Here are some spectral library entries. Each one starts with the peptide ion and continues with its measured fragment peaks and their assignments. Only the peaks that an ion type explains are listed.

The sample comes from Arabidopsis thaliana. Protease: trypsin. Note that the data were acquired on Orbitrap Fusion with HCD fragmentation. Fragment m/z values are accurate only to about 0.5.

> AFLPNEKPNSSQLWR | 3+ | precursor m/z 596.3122
219.04 4719 (b2)
332.21 379 (b3)
361.12 652 (y2)
445.80 438 (y7++)
474.25 453 (y3)
486.12 4160 (y12+++)
558.30 406 (y9++)
680.14 1097 (y11++)
728.64 10000 (y12++)
776.41 619 (y6)
784.88 852 (y13++)
987.46 5801 (y8)
1244.56 569 (y10)
How sure: very strong, 99%